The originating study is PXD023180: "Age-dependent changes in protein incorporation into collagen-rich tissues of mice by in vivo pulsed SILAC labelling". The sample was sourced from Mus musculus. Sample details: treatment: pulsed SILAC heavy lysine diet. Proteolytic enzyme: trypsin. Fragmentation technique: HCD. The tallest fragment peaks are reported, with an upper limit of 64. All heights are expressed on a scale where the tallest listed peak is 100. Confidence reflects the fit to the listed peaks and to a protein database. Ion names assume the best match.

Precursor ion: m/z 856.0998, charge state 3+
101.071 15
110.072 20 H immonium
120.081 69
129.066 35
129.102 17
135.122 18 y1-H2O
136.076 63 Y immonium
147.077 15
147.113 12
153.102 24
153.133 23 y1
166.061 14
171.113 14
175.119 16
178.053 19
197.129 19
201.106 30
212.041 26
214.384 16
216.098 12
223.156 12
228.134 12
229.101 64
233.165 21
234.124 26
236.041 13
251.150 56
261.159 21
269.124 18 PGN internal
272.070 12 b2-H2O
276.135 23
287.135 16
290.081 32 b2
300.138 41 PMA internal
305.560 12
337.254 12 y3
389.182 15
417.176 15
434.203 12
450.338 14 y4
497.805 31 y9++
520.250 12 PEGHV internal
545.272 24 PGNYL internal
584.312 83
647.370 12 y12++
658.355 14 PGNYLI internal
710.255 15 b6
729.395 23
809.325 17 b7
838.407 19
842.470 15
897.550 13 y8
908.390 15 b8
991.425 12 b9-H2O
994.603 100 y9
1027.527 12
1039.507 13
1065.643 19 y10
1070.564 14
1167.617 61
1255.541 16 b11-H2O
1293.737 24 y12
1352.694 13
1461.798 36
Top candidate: EC[Carbamidomethyl]PEGHVVTYTPMAPGNYLIAIK[Label:13C(6)]
Chance of being right: 99%
Also possible: -
Chemical formula: C109[13C]6H178N28O34S2
Precursor error: +2.8 ppm
Explained intensity: 38%
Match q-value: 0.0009
Organism: Mus musculus
Observed mass: 2565.278 Da
Residues the ladder does not order: E1-C2, P3-H6, T9-T11, P12-M13, G16-L19, A21-I22